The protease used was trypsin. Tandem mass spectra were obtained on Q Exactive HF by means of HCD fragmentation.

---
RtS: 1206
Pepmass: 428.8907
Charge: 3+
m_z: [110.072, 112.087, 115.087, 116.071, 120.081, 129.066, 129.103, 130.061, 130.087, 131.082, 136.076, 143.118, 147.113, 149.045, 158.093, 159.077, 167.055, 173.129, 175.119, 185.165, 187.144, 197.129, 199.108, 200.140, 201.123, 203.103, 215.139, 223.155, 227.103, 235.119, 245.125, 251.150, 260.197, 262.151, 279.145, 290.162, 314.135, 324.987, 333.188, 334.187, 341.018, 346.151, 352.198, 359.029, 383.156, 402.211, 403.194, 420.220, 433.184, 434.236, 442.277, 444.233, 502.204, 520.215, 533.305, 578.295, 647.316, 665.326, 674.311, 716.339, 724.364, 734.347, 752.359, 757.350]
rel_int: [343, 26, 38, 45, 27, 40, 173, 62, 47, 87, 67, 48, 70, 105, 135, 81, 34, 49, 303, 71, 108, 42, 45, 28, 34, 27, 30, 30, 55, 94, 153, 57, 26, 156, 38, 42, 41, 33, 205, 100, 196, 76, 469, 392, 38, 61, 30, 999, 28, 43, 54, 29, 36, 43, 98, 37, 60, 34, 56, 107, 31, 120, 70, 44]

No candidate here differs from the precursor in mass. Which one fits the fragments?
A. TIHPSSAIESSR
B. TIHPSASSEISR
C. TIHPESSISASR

Best fit: C
Matched b and y ions stand at 4 for A, 4 for B and 10 for C.

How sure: near certain, 99%
Fragment ions:
m/z 110.072: immonium H
m/z 112.087: immonium R-NH3
m/z 131.082: int(SA-CO)
m/z 158.093: y1-NH3
m/z 159.077: int(SA)
m/z 173.129: int(SI-CO)
m/z 175.119: y1
m/z 187.144: a2
m/z 197.129: b2-H2O
m/z 199.108: int(PE-CO)
m/z 201.123: int(SI)
m/z 215.139: b2
m/z 223.155: int(IH-CO)
m/z 227.103: int(PE)
m/z 235.119: int(HP)
m/z 245.125: y2-NH3
m/z 251.150: int(IH)
m/z 262.151: y2
m/z 314.135: int(PES)
m/z 333.188: y3
m/z 334.187: b3-H2O
m/z 352.198: b3
m/z 402.211: y4-H2O
m/z 403.194: y4-NH3
m/z 420.220: y4
m/z 533.305: y5
m/z 578.295: b5
m/z 647.316: b6-H2O
m/z 665.326: b6
m/z 724.364: a7
m/z 734.347: b7-H2O
m/z 752.359: b7